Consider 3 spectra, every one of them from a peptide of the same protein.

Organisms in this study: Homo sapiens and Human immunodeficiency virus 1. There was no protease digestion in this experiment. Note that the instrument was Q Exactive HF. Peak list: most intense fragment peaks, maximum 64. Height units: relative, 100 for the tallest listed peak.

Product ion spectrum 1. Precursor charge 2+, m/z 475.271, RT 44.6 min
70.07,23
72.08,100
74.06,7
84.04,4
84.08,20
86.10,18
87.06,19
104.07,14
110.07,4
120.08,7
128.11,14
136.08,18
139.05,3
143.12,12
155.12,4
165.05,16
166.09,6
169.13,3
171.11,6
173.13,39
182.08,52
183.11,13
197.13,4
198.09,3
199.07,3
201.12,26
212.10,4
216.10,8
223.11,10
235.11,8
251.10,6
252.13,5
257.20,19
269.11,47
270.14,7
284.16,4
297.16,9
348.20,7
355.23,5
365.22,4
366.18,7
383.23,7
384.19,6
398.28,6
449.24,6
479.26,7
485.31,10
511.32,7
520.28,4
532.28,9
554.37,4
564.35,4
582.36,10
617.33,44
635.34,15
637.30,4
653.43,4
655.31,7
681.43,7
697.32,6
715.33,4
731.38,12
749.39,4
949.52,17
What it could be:
- AVKVSPVSY (confidence 99%)
What each peak is: y1 182.08 | y2 269.11 | b2 171.11 | b4 398.28 | b5 485.31 | b6 582.36 | b7 681.43 | y2-H2O 251.10 | b6-H2O 564.35 | a2 143.12 | a6 554.37 | a7 653.43 | VSP internal 284.16 | VSPV internal 383.23 | Imm-P 70.07 | Imm-V 72.08 | Imm-K-NH3 84.08 | Imm-Y 136.08

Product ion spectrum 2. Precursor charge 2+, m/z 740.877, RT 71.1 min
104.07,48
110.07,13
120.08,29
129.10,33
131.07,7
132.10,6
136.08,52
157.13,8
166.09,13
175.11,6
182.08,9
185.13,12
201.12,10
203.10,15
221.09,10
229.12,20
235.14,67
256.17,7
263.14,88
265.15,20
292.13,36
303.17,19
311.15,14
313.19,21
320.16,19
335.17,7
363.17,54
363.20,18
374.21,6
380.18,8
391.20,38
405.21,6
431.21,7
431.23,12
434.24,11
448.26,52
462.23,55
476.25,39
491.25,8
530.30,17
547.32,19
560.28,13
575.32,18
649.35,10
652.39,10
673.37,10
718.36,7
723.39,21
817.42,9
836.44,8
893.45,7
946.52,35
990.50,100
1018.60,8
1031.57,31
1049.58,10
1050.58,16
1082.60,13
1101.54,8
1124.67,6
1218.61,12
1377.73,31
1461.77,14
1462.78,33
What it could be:
- YVVEPGYLGFTVH (confidence 99%)
What each peak is: y5 560.28 | y6 673.37 | y7 836.44 | y8 893.45 | y9 990.50 | y11 1218.61 | b2 263.14 | b4 491.25 | y10-H2O 1101.54 | a2 235.14 | GYLG internal 391.20 | GFTV internal 405.21 | PGYL internal 431.23 | Imm-H 110.07 | Imm-F 120.08 | Imm-Y 136.08

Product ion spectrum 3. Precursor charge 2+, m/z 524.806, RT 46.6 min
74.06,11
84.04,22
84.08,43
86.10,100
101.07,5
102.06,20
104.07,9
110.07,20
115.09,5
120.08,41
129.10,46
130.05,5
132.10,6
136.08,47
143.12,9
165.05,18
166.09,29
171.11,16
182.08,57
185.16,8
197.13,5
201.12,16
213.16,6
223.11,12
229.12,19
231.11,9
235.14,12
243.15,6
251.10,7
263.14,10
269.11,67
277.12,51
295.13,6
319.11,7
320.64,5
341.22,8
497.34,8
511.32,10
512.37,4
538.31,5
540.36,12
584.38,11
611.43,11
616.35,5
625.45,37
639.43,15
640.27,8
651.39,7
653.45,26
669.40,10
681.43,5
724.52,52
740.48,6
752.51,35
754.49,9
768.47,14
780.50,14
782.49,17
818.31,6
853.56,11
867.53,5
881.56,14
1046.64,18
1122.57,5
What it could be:
- VAVKVSPVSY (confidence 99%)
What each peak is: y1 182.08 | y2 269.11 | b2 171.11 | b5 497.34 | b6 584.38 | b7 681.43 | b7²⁺ 341.22 | b8 780.50 | b9 867.53 | y2-H2O 251.10 | a2 143.12 | Imm-K-NH3 84.08 | Imm-Y 136.08

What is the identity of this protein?
Nuclear pore membrane glycoprotein 210 (NUP210, Q8TEM1, Homo sapiens).